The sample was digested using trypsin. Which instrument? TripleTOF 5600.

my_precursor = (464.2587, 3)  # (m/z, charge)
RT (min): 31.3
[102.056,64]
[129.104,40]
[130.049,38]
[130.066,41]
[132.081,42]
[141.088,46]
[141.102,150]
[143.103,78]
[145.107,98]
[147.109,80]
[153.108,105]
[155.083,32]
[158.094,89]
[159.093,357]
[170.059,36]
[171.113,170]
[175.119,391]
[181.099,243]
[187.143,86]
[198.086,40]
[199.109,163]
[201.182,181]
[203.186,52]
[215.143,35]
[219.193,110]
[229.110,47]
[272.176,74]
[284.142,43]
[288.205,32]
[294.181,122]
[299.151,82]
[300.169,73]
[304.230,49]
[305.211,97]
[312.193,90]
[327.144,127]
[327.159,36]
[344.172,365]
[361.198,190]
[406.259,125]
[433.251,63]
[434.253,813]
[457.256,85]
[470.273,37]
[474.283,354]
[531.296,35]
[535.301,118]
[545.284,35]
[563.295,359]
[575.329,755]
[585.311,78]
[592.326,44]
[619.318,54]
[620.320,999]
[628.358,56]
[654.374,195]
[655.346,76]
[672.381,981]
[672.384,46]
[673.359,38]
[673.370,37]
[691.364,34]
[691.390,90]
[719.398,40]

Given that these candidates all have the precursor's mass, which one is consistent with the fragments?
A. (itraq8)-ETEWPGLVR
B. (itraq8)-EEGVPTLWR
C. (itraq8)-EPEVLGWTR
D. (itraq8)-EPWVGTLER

B: (itraq8)-EEGVPTLWR. b and y ion matches: 3 for A, 9 for B, 2 for C and 2 for D.

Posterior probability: 99%
Ion assignments: 175.119 y1; 361.198 y2; 474.283 y3; 575.329 y4; 672.384 y5; 434.253 b1; 563.295 b2; 620.320 b3; 719.398 b4; 158.094 y1-NH3; 344.172 y2-NH3; 457.256 y3-NH3; 654.374 y5-H2O; 655.346 y5-NH3; 545.284 b2-H2O; 406.259 a1; 535.301 a2; 592.326 a3; 691.390 a4; 171.113 int. PT-CO; 181.099 int. PT-H2O; 199.109 int. PT; 272.176 int. LW-CO; 294.181 int. PTL-H2O; 300.169 int. LW; 312.193 int. PTL; 102.056 immonium E; 159.093 immonium W; 305.211 intact tag